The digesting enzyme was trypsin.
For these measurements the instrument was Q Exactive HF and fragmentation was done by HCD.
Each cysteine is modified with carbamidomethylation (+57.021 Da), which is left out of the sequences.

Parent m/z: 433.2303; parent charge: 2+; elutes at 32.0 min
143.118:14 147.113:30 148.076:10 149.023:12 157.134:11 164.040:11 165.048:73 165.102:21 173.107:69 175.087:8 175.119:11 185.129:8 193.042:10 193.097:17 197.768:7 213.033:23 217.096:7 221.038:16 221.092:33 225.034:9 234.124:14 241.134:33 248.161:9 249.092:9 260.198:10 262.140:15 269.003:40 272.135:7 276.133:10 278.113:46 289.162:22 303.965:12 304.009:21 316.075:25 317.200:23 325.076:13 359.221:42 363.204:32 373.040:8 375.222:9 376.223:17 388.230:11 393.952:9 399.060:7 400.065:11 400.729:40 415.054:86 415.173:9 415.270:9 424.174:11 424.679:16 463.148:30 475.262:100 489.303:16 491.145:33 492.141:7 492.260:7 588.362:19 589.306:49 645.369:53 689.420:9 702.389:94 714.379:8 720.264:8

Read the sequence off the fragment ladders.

The neutral mass is 864.446 Da for the 2+ precursor at m/z 433.2303.

y-ion series, C-terminus onward, starting at 19.018 (water plus a proton):
y1 175.119: +156.101 = R
y 289.162: +114.043 = perhaps N, or G + G
y 388.230: +99.068 = V
y 475.262: +87.032 = S
y 645.369: +170.107 = a gap (could be A + V, or G + L/I, in either order)
y 702.389: +57.020 = G
Delta mass, final y ion to intact peptide (MH+): 163.06 = Y

b ions, from the N-terminus, starting at a proton (1.007):
b2 221.092: +220.085 = a gap (could be G + Y, in either order)
b3 278.113: +57.021 = G

The complement of y 475.262 lies 113.09 from b 278.113: L/I

These steps get as far as YGGLSV<gap 114.043>R, leaving the gaps open. I and L are not distinguished.

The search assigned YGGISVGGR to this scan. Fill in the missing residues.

- GG: calculated 114.043, observed 114.043
The whole peptide comes to 864.445 Da, against 864.446 measured.

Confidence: 0.99
Matched peaks: 175.119 (y1+); 193.097 (a2+); 221.092 (b2+); 272.135 (y3-NH3+); 278.113 (b3+); 289.162 (y3+); 388.230 (y4+); 475.262 (y5+); 645.369 (y7+); 702.389 (y8+)